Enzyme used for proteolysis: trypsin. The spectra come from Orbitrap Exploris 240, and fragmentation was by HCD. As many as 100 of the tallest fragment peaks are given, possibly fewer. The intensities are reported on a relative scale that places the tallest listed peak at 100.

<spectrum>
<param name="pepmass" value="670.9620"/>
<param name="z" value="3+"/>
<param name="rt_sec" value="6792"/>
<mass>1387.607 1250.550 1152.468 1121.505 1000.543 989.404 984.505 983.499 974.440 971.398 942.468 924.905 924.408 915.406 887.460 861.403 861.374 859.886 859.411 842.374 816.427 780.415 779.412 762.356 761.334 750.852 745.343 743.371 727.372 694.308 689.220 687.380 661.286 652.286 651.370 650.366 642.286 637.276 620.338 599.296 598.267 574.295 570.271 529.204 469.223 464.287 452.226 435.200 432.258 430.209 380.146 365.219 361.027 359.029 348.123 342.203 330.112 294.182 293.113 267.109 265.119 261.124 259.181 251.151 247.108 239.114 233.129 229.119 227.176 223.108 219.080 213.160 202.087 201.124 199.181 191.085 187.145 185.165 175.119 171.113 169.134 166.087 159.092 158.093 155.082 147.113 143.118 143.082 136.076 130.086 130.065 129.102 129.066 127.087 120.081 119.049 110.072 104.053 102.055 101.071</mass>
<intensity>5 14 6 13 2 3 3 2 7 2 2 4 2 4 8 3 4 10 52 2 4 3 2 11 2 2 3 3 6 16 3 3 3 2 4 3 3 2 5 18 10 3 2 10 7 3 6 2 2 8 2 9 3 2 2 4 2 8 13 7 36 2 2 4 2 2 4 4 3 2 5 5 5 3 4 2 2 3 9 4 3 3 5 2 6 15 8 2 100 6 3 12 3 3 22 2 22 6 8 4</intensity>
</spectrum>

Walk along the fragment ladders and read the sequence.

The precursor sits at m/z 670.9620 with charge 3+, so the neutral mass is 2009.864 Da.

y-ion ladder, read starting at the C-terminus, from H2O plus a proton (19.018):
y1 175.119: +156.101 = R
y3 452.226: +277.107 = tentatively N + Y, order unknown
y4 599.296: +147.070 = F
y5 762.356: +163.060 = Y
y6 859.411: +97.055 = P
y7 974.440: +115.029 = D
y8 1121.505: +147.065 = F
y9 1250.550: +129.045 = E
y10 1387.607: +137.057 = H
Final y -> MH+: 623.26 = a stretch that the mass alone does not identify

b ladder as read from the N-terminus, with a proton (1.007) as the base:
b2 293.113: +292.106 = tentatively E + Y, order unknown
b3 380.146: +87.033 = S
b(n) 761.334: +381.188 = a stretch that the mass alone does not identify
b(n) 1152.468: +391.134 = a stretch that the mass alone does not identify

Joining the ladders at b 380.146 and y 1387.607: 244.13 = tentatively F + P, or L/I + M, order unknown

So far the sequence reads [gap 292.106]S[gap 244.13]HEFDPYF[gap 277.107]R, with masses in place of the unread parts.

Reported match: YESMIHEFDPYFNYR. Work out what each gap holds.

Gap 292.106 -> YE (292.106)
Gap 244.13 -> MI (244.125)
Gap 277.107 -> NY (277.106)
Peptide mass: 2009.862 Da (calculated).

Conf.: secure, 99%
Peaks accounted for: {"imm E": 102.055, "imm M": 104.053, "imm H": 110.072, "imm F": 120.081, "imm Y": 136.076, "y1-17": 158.093, "y1": 175.119, "internal-SM-28": 191.085, "internal-SM": 219.080, "internal-PY-28": 233.129, "internal-HE-28": 239.114, "internal-IH": 251.151, "internal-PY": 261.124, "a2": 265.119, "internal-HE": 267.109, "b2": 293.113, "internal-ESM-18": 330.112, "internal-ESM": 348.123, "b3": 380.146, "y6^2": 430.209, "y3-17": 435.200, "y3": 452.226, "internal-SMIH": 469.223, "internal-HEFD": 529.204, "y4": 599.296, "y10^2": 694.308, "y11^2": 750.852, "b6": 761.334, "y5": 762.356, "y6": 859.411, "y13^2": 859.886, "y14-18^2": 915.406, "y14^2": 924.408, "y14^2+i": 924.905, "y7": 974.440, "y8": 1121.505, "b9": 1152.468, "y9": 1250.550, "y10": 1387.607}